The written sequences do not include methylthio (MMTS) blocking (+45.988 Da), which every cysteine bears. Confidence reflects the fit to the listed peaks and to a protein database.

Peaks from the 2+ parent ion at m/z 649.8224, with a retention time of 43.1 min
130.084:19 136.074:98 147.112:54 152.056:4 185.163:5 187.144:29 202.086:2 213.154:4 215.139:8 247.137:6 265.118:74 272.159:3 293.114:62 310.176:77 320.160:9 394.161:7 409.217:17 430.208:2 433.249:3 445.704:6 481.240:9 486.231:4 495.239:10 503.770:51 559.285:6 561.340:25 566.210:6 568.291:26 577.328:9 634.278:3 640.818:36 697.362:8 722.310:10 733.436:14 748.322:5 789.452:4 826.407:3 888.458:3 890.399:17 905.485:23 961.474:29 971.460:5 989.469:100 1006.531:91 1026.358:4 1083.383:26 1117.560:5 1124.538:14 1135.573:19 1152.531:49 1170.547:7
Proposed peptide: YETGDRPAVYK (prob. 99%)
Elemental formula: C58H87N15O19 | Theoretical neutral mass: 1297.6303 Da | Share of listed intensity explained: 84% | Backbone bonds with an ion: 8 of 10 | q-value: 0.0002 | Protein match: F-BAR domain-containing protein (HPBE_LOCUS9834, A0A3P7ZEG5) | Position in protein: 1371-1381 | Order not fixed by the main ion series: G4-D5, P7-A8
Labelled peaks: 130.084: y1-NH3, 136.074: Y immonium, 147.112: y1, 265.118: a2, 293.114: b2, 310.176: y2, 394.161: b3, 430.208: internal TGDR, 445.704: b8++, 486.231: b9-H2O++, 495.239: b9++, 503.770: y9++, 559.285: y10-H2O++, 566.210: b5, 568.291: y10++, 577.328: y5, 640.818: parent-H2O++, 722.310: b6, 733.436: y6, 888.458: y8-NH3, 890.399: b8, 905.485: y8, 961.474: a9, 971.460: b9-H2O, 989.469: b9, 1006.531: y9, 1117.560: y10-H2O, 1124.538: a10, 1135.573: y10, 1152.531: b10

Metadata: Taxonomy: Heligmosomoides polygyrus bakeri. The sample: material: excretory-secretory products; time: L4 stage (6 days post infection). The digest was prepared with trypsin. Run on LTQ Orbitrap Elite.